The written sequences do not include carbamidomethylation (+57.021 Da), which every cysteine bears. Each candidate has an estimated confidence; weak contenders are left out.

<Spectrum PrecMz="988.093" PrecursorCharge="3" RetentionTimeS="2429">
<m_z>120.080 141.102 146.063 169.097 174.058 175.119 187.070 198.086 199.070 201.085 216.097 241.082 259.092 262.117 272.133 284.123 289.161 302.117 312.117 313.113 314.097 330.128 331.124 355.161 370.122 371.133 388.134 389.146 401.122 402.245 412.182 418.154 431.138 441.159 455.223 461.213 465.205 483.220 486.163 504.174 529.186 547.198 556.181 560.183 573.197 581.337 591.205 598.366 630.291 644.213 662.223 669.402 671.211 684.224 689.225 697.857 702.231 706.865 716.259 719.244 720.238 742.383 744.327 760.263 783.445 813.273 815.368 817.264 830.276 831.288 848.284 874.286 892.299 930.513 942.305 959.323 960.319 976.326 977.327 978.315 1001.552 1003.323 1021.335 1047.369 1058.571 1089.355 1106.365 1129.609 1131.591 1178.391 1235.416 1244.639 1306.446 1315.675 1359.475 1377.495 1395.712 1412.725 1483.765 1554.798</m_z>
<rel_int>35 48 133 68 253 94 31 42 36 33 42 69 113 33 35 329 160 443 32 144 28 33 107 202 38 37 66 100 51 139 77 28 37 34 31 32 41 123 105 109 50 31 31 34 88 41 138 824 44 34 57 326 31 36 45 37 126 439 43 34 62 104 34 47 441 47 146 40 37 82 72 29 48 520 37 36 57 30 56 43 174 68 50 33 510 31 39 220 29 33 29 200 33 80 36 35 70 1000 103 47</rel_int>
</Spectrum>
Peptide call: (+42.01)-MQSDSEDGEEEEAAPADAGAFNAPVINR
P(correct): 0.99
Runners-up: -
Modifications: acetylation on the N-terminus
Cleavages seen: 22 of 27
Organism: Homo sapiens
Fragment annotation: [(120.080, "immonium F"), (141.102, "internal AP-CO"), (146.063, "a1"), (169.097, "internal AP"), (174.058, "b1"), (175.119, "y1"), (187.070, "internal GE"), (198.086, "internal QS-H2O"), (201.085, "internal EA"), (216.097, "internal QS"), (241.082, "internal EE-H2O"), (259.092, "internal EE"), (262.117, "internal FN"), (272.133, "y2-NH3"), (284.123, "internal PAD"), (289.161, "y2"), (302.117, "b2"), (312.117, "internal EEA-H2O"), (313.113, "internal QSD-H2O"), (330.128, "internal EEA"), (331.124, "internal QSD"), (355.161, "internal APAD"), (370.122, "internal EEE-H2O"), (371.133, "b3-H2O"), (388.134, "internal EEE"), (389.146, "b3"), (402.245, "y3"), (412.182, "internal PADAG"), (418.154, "internal QSDS"), (431.138, "internal EDGE"), (483.220, "internal PADAGA"), (486.163, "b4-H2O"), (504.174, "b4"), (573.197, "b5-H2O"), (581.337, "y5-NH3"), (591.205, "b5"), (598.366, "y5"), (669.402, "y6"), (697.857, "y14-H2O++"), (702.231, "b6-H2O"), (706.865, "y14++"), (742.383, "y15++"), (783.445, "y7"), (817.264, "b7-H2O"), (874.286, "b8-H2O"), (892.299, "b8"), (930.513, "y8"), (1001.552, "y9"), (1003.323, "b9-H2O"), (1021.335, "b9"), (1058.571, "y10"), (1129.609, "y11"), (1244.639, "y12"), (1315.675, "y13"), (1412.725, "y14"), (1483.765, "y15"), (1554.798, "y16")]

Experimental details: This one is from Homo sapiens. The spectra were recorded with HCD fragmentation.